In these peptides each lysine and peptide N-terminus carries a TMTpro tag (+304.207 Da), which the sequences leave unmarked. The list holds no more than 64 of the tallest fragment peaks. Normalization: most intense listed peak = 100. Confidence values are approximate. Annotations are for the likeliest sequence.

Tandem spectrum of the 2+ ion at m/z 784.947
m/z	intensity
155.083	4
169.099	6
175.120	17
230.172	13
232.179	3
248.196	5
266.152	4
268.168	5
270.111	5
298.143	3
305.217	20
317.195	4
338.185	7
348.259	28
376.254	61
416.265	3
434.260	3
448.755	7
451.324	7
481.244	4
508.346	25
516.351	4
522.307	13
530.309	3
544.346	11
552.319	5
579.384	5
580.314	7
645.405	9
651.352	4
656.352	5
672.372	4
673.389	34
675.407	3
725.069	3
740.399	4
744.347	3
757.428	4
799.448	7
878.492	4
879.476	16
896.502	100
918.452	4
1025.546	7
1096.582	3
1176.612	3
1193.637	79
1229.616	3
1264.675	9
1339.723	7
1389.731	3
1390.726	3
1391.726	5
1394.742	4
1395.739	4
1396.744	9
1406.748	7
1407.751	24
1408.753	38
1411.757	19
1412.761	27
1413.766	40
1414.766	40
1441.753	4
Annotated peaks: 175.120 -> y1 +R | 317.195 -> y3 +AA | 416.265 -> y4 +V | 530.309 -> y5 +N | 799.448 -> y8 +PAT | 896.502 -> y9 +P | 448.755 -> y9(2+) | 1025.546 -> y10 +E | 1096.582 -> y11 +A | 1193.637 -> y12 +P | 376.254 -> b1 +A | 544.346 -> b3 +PA | 673.389 -> b4 +E | 878.492 -> y9-H2O | 879.476 -> y9-NH3 | 1176.612 -> y12-NH3 | 348.259 -> a1 | 516.351 -> a3 | 169.099 -> PA internal | 266.152 -> PPA internal | 298.143 -> PAE internal | 481.244 -> PPATN internal | 580.314 -> PPATNV internal | 305.217 -> intact tag
Hits:
1) APAEPPATNVAAR (firm, 99%)
Chemical formula: C62[13C]7H114N18[15N]2O21
Monoisotopic mass: 1567.8643 Da
Share of listed intensity explained: 53%
Bond coverage: 9 of 12
Neutral mass: 1567.879 Da

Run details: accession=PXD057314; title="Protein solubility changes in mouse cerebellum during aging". Sample origin: Mus musculus. The study examines how protein solubility in mouse cerebellum changes with age, profiling soluble and insoluble (insolubilome) tissue fractions. Samples were pooled in one 18-plex TMT set, and each run is one basic pH reverse phase fraction of that pooled mix. The sample: run type: fraction series; material: cerebellum; fraction: 42. The enzyme used for digestion was trypsin. The spectra come from Orbitrap Exploris 480, and fragmentation was by HCD.